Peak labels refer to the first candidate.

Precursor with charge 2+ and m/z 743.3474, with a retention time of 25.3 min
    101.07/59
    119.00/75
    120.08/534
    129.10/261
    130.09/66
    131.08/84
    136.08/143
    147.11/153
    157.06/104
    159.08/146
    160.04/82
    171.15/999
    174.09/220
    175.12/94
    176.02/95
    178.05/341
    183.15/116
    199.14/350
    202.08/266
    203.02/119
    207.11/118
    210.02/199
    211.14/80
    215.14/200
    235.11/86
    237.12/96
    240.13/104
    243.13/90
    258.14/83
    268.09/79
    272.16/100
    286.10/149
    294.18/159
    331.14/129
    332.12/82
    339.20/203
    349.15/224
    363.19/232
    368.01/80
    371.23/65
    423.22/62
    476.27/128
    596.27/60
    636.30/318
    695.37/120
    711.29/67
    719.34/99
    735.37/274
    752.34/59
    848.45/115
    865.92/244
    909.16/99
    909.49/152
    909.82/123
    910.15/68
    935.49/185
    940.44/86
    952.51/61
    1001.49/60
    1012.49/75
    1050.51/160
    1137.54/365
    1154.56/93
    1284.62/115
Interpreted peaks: 120.08: imm F, 129.10: y(1)-H2O, 130.09: y(1)-NH3, 147.11: y(1), 174.09: a(2), 202.08: b(2), 258.14: y(2)-H2O, 331.14: b(3)-H2O, 332.12: b(3)-NH3, 349.15: b(3), 363.19: y(3), 476.27: y(4), 636.30: y(5), 735.37: y(6), 848.45: y(7), 935.49: y(8), 1050.51: y(9), 1137.54: y(10), 1284.62: y(11)
Peptide call: NSFSDSLVC[+57.0215]ISEK
Certainty: almost certain
Modifications: carbamidomethylation on C9 | Formula: C62H100N16O24S | Calculated mass: 1484.6817 Da | Error: -1.0 ppm | Bond coverage: 10 of 12 | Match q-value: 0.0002 | Species: Mus musculus | Residues whose order the peaks leave open: N1-S2, S11-E12

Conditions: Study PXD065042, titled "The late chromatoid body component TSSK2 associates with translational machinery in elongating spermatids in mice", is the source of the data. Organism(s): Mus musculus. Sample conditions: strain: C57BL/6; material: testis lysate; treatment: anti-TSSK2 immunoprecipitation; extract: co-immunoprecipitation on Protein G beads. The proteins had been digested by trypsin. Spectra were recorded on Q Exactive HF using HCD fragmentation.